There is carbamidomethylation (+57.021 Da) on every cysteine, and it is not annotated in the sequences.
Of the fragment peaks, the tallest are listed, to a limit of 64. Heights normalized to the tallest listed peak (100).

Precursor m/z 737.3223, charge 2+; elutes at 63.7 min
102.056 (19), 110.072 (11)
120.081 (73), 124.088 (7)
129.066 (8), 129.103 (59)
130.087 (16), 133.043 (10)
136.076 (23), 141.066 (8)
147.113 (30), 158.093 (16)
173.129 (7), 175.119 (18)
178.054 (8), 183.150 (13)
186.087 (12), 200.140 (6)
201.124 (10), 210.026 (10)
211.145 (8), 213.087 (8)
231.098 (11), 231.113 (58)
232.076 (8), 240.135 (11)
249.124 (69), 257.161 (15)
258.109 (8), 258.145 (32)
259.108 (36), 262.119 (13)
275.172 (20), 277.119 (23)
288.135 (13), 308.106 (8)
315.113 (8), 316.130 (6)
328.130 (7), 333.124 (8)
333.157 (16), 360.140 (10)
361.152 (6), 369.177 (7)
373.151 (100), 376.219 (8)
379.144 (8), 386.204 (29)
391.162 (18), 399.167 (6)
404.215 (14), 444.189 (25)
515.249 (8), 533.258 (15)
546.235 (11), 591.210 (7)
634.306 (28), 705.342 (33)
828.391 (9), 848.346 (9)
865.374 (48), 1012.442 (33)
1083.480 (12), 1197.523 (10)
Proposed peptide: EFNAFCATEEQK (99%)
Formula: C63H92N16O23S
Monoisotopic mass: 1472.6242 Da
Share of listed intensity explained: 76%
Bonds covered: 10 of 11
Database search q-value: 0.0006
Order not fixed by the main ion series: E1-F2
Peak assignments: 147.113 y1 +K, 275.172 y2 +Q, 404.215 y3 +E, 533.258 y4 +E, 634.306 y5 +T, 705.342 y6 +A, 865.374 y7 +C, 1012.442 y8 +F, 1083.480 y9 +A, 1197.523 y10 +N, 277.119 b2 +EF, 391.162 b3 +N, 129.103 y1-H2O, 130.087 y1-NH3, 257.161 y2-H2O, 258.145 y2-NH3, 386.204 y3-H2O, 515.249 y4-H2O, 848.346 y7-NH3, 259.108 b2-H2O, 373.151 b3-H2O, 444.189 b4-H2O, 102.056 a1, 249.124 a2, 158.093 NA-CO internal, 186.087 NA internal, 213.087 TE-H2O internal, 231.098 TE internal, 232.076 CA internal, 258.109 EQ internal, 262.119 FN internal, 308.106 FC internal, 315.113 CAT-H2O internal, 333.124 CAT internal, 333.157 FNA internal, 360.140 TEE internal, 379.144 AFC internal, 120.081 imm(F), 133.043 imm(C(cam))

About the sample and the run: Protein digestion was performed with trypsin. Measured on Q Exactive (HCD).